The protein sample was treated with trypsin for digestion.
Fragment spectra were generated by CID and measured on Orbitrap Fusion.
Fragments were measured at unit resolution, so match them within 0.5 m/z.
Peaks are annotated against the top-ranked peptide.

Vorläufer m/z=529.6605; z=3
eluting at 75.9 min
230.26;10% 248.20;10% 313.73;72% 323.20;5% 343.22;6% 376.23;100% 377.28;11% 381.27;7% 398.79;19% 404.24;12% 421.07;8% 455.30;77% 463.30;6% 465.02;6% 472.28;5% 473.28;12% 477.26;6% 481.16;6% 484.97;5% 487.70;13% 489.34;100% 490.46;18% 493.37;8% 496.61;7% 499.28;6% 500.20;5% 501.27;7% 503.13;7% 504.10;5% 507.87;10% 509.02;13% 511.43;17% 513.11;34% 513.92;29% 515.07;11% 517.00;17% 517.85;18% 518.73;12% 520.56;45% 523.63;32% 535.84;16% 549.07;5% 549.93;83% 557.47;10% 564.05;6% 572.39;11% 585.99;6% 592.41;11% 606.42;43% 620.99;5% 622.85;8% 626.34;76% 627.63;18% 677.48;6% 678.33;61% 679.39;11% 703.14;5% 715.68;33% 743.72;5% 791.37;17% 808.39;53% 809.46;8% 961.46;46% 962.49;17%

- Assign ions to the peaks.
  m/z 376.23: y1 +K[TMT6plex]
m/z 489.34: y2 +L
m/z 626.34: y3 +H
m/z 313.73: y3 2+
m/z 398.79: y4 2+ +K[Acetyl]
m/z 455.30: y5 2+ +L
m/z 513.11: y6 2+ +D
m/z 622.85: y8 2+ +YG
m/z 343.22: b1 +[TMT6plex]-L
m/z 678.33: b4 +YGD
m/z 791.37: b5 +L
m/z 961.46: b6 +K[Acetyl]
m/z 481.16: b6 2+
m/z 549.93: b7 2+ +H
m/z 606.42: b8 2+ +L
m/z 523.63: prec-H2O 3+
m/z 377.28: y1 M+1
m/z 490.46: y2 M+1
m/z 679.39: b4 M+1
m/z 962.49: b6 M+1

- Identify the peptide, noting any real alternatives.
  [TMT6plex]-LYGDLK[Acetyl]HLK[TMT6plex]
How sure: high, 99%
Alternatives: none close

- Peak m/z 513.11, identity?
  Peak m/z 513.11 -> y6 2+: the last 6 residues (DLKHLK), charge 2+.

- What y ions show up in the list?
  y1, y2, y3, y4, y5, y6 and y8.

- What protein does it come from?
  Succinate dehydrogenase [ubiquinone] flavoprotein subunit, mitochondrial (SDHA, P31040), residues 542 to 550.